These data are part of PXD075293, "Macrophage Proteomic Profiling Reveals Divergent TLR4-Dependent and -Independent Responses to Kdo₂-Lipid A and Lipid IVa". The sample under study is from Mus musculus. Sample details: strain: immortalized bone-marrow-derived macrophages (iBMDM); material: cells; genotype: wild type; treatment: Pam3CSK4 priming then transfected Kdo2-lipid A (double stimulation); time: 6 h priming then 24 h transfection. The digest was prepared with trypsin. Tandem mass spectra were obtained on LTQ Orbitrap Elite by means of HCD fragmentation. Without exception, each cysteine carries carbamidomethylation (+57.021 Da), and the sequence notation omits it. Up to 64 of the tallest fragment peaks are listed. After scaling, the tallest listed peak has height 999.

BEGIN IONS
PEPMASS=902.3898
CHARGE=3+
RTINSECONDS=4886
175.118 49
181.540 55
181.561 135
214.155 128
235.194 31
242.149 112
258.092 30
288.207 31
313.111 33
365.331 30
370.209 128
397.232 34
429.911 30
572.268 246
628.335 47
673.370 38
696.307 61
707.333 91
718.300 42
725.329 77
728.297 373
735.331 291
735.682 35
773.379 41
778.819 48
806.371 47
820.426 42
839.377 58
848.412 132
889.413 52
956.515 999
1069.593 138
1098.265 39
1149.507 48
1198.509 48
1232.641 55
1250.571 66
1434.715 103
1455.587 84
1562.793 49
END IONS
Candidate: EVYEGEVTELTPCETENPM[+15.9949]GGYGK (speculative)
Precursor neutral mass: 2704.148 Da
Annotated peaks:
y7 725.329
y13²⁺ 728.297
y14²⁺ 778.819
b7 806.371
y8 839.377
y11 1198.509
b11 1250.571
y13 1455.587